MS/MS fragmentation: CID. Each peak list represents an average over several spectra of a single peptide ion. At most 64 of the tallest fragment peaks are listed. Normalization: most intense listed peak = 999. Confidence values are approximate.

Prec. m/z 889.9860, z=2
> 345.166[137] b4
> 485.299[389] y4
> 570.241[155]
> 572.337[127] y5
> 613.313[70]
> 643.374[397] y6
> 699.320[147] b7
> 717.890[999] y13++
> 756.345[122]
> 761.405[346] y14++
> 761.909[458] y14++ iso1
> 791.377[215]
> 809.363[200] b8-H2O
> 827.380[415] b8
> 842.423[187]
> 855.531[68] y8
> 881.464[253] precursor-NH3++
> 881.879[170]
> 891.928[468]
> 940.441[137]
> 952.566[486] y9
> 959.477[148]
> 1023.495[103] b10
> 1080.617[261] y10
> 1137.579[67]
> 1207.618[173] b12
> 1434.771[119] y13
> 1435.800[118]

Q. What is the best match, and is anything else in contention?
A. ASVSPEQQPVIASPQLK
Assignment confidence: almost certain, 99%

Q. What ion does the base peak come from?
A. Ion y13++ is the peak at m/z 717.890: the last 13 residues (PEQQPVIASPQLK), charge 2+.

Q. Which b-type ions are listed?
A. b4, b7, b8, b10 and b12.

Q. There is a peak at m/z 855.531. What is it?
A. m/z 855.531 is y8: the last 8 residues (VIASPQLK), charge 1+.

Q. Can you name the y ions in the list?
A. y4, y5, y6, y8, y9, y10, y13 and y14.